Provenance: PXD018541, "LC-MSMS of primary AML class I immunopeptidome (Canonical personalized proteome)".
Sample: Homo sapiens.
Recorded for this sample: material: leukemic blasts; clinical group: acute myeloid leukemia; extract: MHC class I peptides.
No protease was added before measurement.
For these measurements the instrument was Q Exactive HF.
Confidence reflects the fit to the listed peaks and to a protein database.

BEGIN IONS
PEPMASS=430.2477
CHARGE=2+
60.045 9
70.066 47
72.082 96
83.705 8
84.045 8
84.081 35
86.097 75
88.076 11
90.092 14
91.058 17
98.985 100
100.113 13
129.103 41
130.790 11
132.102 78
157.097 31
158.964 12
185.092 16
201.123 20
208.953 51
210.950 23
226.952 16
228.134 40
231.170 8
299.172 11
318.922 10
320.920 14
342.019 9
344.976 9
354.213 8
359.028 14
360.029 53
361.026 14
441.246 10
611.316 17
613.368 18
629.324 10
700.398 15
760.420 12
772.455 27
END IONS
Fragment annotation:
132.102	y1
231.170	y2
772.455	y7
185.092	b2
441.246	b4
629.324	b6
611.316	b6-H2O
60.045	a1
157.097	a2
201.123	int(TV)
354.213	int(PQK)
70.066	Imm-P
72.082	Imm-V
84.045	Imm-Q-NH3
84.081	Imm-K-NH3
86.097	Imm-L/I
Proposed sequence: SPQKSTVL
Match confidence: 99%
Also possible: none
PTMs: none | Backbone bonds with an ion: 5 of 7 | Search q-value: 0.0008 | Source protein: ATP-dependent RNA helicase DDX18 (DDX18, Q9NVP1) | Protein positions: 86-93 | Observed mass: 858.481 Da | Residues the ladder does not order: Q3-K4, S5-T6